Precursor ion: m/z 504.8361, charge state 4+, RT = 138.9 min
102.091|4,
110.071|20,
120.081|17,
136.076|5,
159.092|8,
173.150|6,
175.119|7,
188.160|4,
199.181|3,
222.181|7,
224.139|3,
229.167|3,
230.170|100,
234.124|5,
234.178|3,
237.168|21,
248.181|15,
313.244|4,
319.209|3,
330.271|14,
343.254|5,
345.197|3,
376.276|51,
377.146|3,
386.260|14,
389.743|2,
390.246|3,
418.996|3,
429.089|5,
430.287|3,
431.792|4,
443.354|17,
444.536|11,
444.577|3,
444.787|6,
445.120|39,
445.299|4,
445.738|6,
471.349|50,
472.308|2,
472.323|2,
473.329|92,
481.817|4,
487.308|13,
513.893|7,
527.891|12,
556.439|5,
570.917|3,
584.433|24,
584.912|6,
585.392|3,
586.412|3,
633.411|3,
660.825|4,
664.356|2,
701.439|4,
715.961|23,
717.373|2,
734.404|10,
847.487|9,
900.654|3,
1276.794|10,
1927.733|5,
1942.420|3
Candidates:
1. K[+229.1629]IIIK[+229.1629]NFDIPK[+229.1629] [probable, 90%]
2. [+229.1629]-KIIIK[+229.1629]NFDIPK[+229.1629] [outside chance, 10%]
The doubt is over which residue is modified.
Elemental formula: C88[13C]12H169N18[15N]3O21 | Intensity explained: 62% | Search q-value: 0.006 | Source protein: Prolactin-inducible protein (PIP, P12273) | Protein positions: 34-44 | Organism: Homo sapiens
Fragment annotation, assuming the first: 120.081 is imm F, 230.170 is whole tag, 237.168 is y2(2+), 330.271 is a1, 376.276 is y1, 377.146 is internal NFD, 443.354 is a2, 471.349 is b2, 472.308 is internal K[+229.1629]N, 473.329 is y2, 527.891 is b5(2+), 556.439 is a3, 584.433 is b3, 584.912 is b6(2+), 585.392 is internal IK[+229.1629]N, 586.412 is y3, 701.439 is y4, 715.961 is b8(2+), 734.404 is internal K[+229.1629]NFD

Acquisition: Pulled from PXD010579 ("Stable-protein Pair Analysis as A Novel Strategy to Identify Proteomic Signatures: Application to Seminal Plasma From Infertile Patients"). Sampled organism(s): Homo sapiens. Sample conditions: material: seminal plasma. The protease here was trypsin. Instrument: LTQ Orbitrap Velos; fragmentation: HCD.